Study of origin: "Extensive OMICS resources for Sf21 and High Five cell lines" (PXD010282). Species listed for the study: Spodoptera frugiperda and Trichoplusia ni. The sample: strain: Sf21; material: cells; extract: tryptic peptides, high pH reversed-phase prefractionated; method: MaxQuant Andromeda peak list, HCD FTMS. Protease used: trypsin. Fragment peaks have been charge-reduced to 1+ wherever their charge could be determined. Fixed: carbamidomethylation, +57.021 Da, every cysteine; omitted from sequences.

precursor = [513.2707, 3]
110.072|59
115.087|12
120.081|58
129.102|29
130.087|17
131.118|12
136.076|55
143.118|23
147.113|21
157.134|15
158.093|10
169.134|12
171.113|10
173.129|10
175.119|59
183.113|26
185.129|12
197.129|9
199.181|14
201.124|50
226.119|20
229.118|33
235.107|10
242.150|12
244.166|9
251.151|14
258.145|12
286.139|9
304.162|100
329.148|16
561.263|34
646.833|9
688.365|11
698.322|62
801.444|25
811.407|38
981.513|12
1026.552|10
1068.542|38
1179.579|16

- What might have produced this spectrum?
  LDLQSGILHAADER - 0.99

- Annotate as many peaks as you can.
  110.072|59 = imm. H
115.087|12 = unassigned
120.081|58 = unassigned
129.102|29 = unassigned
130.087|17 = unassigned
131.118|12 = unassigned
136.076|55 = unassigned
143.118|23 = internal GI-CO
147.113|21 = unassigned
157.134|15 = unassigned
158.093|10 = y1-NH3
169.134|12 = unassigned
171.113|10 = internal GI
173.129|10 = unassigned
175.119|59 = y1
183.113|26 = unassigned
185.129|12 = unassigned
197.129|9 = unassigned
199.181|14 = unassigned
201.124|50 = a2
226.119|20 = unassigned
229.118|33 = b2
235.107|10 = unassigned
242.150|12 = internal LQ
244.166|9 = unassigned
251.151|14 = internal LH
258.145|12 = internal SGI
286.139|9 = unassigned
304.162|100 = y2
329.148|16 = unassigned
561.263|34 = y5
646.833|9 = y12-NH3++
688.365|11 = unassigned
698.322|62 = y6
801.444|25 = unassigned
811.407|38 = y7
981.513|12 = y9
1026.552|10 = unassigned
1068.542|38 = y10
1179.579|16 = y11-NH3

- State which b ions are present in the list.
  b2.